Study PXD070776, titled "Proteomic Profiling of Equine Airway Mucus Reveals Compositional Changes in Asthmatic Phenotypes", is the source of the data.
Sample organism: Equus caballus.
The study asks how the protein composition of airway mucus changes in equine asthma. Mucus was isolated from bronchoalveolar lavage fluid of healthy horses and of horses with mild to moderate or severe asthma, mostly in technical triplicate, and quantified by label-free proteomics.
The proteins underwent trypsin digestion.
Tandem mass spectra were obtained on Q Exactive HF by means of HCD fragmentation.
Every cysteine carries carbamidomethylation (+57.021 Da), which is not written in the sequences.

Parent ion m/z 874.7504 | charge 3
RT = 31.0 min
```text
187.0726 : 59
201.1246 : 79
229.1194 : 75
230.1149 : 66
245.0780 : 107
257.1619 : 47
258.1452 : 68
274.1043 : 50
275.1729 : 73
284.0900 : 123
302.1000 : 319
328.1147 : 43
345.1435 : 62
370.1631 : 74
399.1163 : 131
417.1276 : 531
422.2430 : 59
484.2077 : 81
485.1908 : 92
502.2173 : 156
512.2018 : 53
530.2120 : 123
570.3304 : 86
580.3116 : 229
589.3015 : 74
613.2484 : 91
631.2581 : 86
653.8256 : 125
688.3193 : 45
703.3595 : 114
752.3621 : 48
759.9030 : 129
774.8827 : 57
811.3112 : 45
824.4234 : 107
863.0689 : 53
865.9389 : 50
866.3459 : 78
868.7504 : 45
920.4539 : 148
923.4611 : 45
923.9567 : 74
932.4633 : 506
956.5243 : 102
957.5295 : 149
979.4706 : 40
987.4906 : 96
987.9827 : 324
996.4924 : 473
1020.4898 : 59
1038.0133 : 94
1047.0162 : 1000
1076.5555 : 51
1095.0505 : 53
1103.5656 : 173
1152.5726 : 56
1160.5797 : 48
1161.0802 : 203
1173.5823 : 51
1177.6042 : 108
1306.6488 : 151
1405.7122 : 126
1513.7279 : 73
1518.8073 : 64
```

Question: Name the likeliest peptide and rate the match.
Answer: DGEDLTQDTELVETRPAGDGTFQK 0.99

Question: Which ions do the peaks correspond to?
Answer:
| m/z | ion |
|---|---|
| 275.1729 | y2 |
| 422.2430 | y3 |
| 580.3116 | y5 |
| 752.3621 | y7 |
| 920.4539 | y9 |
| 1076.5555 | y10 |
| 1177.6042 | y11 |
| 589.3015 | y11 2+ |
| 1306.6488 | y12 |
| 653.8256 | y12 2+ |
| 1405.7122 | y13 |
| 703.3595 | y13 2+ |
| 1518.8073 | y14 |
| 759.9030 | y14 2+ |
| 824.4234 | y15 2+ |
| 932.4633 | y17 2+ |
| 996.4924 | y18 2+ |
| 1047.0162 | y19 2+ |
| 1103.5656 | y20 2+ |
| 1161.0802 | y21 2+ |
| 302.1000 | b3 |
| 417.1276 | b4 |
| 530.2120 | b5 |
| 631.2581 | b6 |
| 257.1619 | y2-H2O |
| 258.1452 | y2-NH3 |
| 1160.5797 | y11-NH3 |
| 865.9389 | y16-H2O 2+ |
| 923.4611 | y17-H2O 2+ |
| 923.9567 | y17-NH3 2+ |
| 987.4906 | y18-H2O 2+ |
| 987.9827 | y18-NH3 2+ |
| 1038.0133 | y19-H2O 2+ |
| 1095.0505 | y20-NH3 2+ |
| 284.0900 | b3-H2O |
| 399.1163 | b4-H2O |
| 512.2018 | b5-H2O |
| 613.2484 | b6-H2O |
| 274.1043 | a3 |
| 502.2173 | a5 |
| 868.7504 | prec-H2O 3+ |
| 187.0726 | int. GE |
| 201.1246 | int. DL-CO |
| 229.1194 | int. DL |
| 230.1149 | int. TQ |
| 245.0780 | int. ED |
| 345.1435 | int. TQD |

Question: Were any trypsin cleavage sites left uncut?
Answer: Count: 0.

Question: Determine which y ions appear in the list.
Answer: y2, y3, y5, y7, y9, y10, y11, y12, y13, y14, y15, y17, y18, y19, y20 and y21.

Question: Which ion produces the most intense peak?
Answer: The identity of the m/z 1047.0162 peak is y19 2+: the last 19 residues (TQDTELVETRPAGDGTFQK), charge 2+.